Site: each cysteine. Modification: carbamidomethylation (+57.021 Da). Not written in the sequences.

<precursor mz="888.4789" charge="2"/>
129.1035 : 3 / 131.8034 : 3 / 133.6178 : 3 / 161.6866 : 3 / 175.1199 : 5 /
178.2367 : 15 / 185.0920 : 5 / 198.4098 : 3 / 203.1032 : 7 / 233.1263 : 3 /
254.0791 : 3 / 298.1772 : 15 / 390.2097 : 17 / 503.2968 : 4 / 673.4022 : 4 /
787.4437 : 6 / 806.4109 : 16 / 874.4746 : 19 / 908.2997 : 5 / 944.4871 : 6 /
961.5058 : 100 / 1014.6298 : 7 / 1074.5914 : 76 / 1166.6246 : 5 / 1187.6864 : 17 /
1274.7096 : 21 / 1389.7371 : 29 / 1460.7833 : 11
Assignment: TTLADSLISSNGIISQR
Confidence: near certain
Mods: none
Elemental formula: C74H130N22O28
Calculated mass: 1774.9425 Da
Precursor error: +0.4 ppm
Intensity explained: 83%
Protein: Ribosome assembly protein 1 (LOC113503609, A0A7E5WLA0)
Residues the ladder does not order: G12-I13, S15-Q16
Identified fragments:
| m/z | ion |
|---|---|
| 175.1199 | y1+ |
| 185.0920 | b2-H2O+ |
| 203.1032 | b2+ |
| 298.1772 | b3-H2O+ |
| 390.2097 | y3+ |
| 503.2968 | y4+ |
| 673.4022 | y6+ |
| 787.4437 | y7+ |
| 874.4746 | y8+ |
| 944.4871 | y9-NH3+ |
| 961.5058 | y9+ |
| 1074.5914 | y10+ |
| 1187.6864 | y11+ |
| 1274.7096 | y12+ |
| 1389.7371 | y13+ |
| 1460.7833 | y14+ |

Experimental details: The study's record names Spodoptera frugiperda and Trichoplusia ni. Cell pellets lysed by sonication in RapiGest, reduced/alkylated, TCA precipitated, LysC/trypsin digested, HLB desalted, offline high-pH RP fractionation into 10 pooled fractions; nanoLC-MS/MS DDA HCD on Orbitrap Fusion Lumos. Experimental condition: strain: High Five; material: cells; extract: tryptic peptides, high pH reversed-phase prefractionated; method: MaxQuant Andromeda peak list, HCD FTMS. Digestion was done with trypsin. Fragment m/z values are singly charged equivalents where a charge could be assigned, and as recorded otherwise.